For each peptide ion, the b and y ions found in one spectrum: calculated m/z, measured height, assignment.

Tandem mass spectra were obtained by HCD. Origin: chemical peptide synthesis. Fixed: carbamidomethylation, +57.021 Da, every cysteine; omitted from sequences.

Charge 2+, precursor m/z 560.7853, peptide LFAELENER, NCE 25
[860.411,100] [y7]; [261.160,45] [b2]; [660.331,26] [y5]; [789.374,26] [y6]; [547.247,18] [y4]; [332.197,11] [b3]; [1007.479,11] [y8]; [461.239,8] [b4]; [504.243,8] [y8^2+]; [418.204,6] [y3]
[430.709,4] [y7^2+]; [175.119,2] [y1]; [574.324,2] [b5]; [304.162,1] [y2]

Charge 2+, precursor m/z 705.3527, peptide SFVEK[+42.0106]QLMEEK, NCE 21
[588.302,100] [y9^2+]; [1076.529,71] [y8]; [235.108,55] [b2]; [1175.598,43] [y9]; [947.487,37] [y7]; [405.198,36] [y3]; [777.381,36] [y6]; [536.238,35] [y4]; [334.176,28] [b3]; [649.323,26] [y5]
[276.155,24] [y2]; [874.467,19] [b7]; [1005.507,19] [b8]; [147.113,16] [y1]; [633.324,13] [b5]; [761.383,13] [b6]; [463.219,12] [b4]; [1134.550,10] [b9]; [1263.593,10] [b10]; [538.768,9] [y8^2+]
[661.837,9] [y10^2+]; [474.247,3] [y7^2+]

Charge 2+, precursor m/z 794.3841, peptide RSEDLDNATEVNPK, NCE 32
[244.166,100] [y2]; [1344.603,55] [b12]; [1131.491,41] [b10]; [716.321,27] [b6]; [358.208,25] [y3]; [488.210,24] [b4]; [1230.560,21] [b11]; [457.277,12] [y4]; [147.113,11] [y1]; [901.401,11] [b8]
[830.364,8] [b7]; [872.447,7] [y8]; [1002.449,7] [b9]; [451.204,6] [b8^2+]; [1100.558,6] [y10]; [601.294,5] [b5]; [373.183,4] [b3]; [501.728,4] [b9^2+]; [415.686,2] [b7^2+]; [566.249,2] [b10^2+]
[586.320,2] [y5]; [687.367,2] [y6]; [721.331,1] [b13^2+]; [758.404,1] [y7]; [987.474,1] [y9]